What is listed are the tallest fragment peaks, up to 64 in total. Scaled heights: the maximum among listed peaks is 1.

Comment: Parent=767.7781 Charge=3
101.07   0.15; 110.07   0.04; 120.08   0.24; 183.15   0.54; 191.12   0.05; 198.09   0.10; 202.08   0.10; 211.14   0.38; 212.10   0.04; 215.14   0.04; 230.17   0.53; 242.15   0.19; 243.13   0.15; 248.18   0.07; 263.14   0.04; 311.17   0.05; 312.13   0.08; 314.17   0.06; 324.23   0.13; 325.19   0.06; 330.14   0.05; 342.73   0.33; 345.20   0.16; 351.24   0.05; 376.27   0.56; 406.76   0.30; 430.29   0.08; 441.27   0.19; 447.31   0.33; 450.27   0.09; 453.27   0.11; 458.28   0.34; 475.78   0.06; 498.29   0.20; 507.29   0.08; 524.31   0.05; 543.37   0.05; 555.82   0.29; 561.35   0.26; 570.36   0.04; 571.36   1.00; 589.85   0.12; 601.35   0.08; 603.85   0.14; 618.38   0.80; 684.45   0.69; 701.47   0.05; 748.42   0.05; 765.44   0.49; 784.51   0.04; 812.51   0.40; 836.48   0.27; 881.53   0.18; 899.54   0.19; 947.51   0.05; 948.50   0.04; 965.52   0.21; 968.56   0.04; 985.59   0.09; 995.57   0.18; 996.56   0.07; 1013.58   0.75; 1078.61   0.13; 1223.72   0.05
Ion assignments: 376.27 is y(1) +K[+229.1629], 447.31 is y(2) +A, 561.35 is y(3) +N, 618.38 is y(4) +G, 765.44 is y(5) +F, 836.48 is y(6) +A, 965.52 is y(7) +E, 1078.61 is y(8) +L, 345.20 is b(1) +[+229.1629]-D, 458.28 is b(2) +I, 571.36 is b(3) +I, 684.45 is b(4) +L, 812.51 is b(5) +Q, 899.54 is b(6) +S, 1013.58 is b(7) +N, 1223.72 is b(9) +PL, 601.35 is y(4)-NH3, 748.42 is y(5)-NH3, 947.51 is y(7)-H2O, 948.50 is y(7)-NH3, 881.53 is b(6)-H2O, 995.57 is b(7)-H2O, 996.56 is b(7)-NH3, 430.29 is a(2), 543.37 is a(3), 784.51 is a(5), 985.59 is a(7), 183.15 is int PL-CO, 202.08 is int SN, 211.14 is int PL, 212.10 is int NP, 215.14 is int LE-CO, 242.15 is int LQ, 243.13 is int LE, 312.13 is int QSN-H2O, 314.17 is int LEA, 324.23 is int PLL, 325.19 is int NPL, 330.14 is int QSN, 453.27 is int PLLE, 524.31 is int PLLEA, 101.07 is imm(Q), 120.08 is imm(F), 230.17 is whole tag
Peptide call: [+229.1629]-DIILQSNPLLEAFGNAK[+229.1629]
ID confidence: 99%
Other contenders: n/a
Molecular formula: C99[13C]8H175N23[15N]2O30
Theoretical neutral mass: 2300.3146 Da
Mass error: -0.9 ppm
Cleavages seen: 15 of 16
Measured neutral mass: 2300.312 Da
Order taken from the database: P8-L9

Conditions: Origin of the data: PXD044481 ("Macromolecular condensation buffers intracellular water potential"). Sampled organism(s): Mus musculus. Recorded for this sample: material: primary lung fibroblasts; tmt channels: control, hypoosmotic, hyperosmotic, low temperature, high temperature (duplicates) mixed in one run. Digestion was done with trypsin. Data were collected with HCD fragmentation on Q Exactive.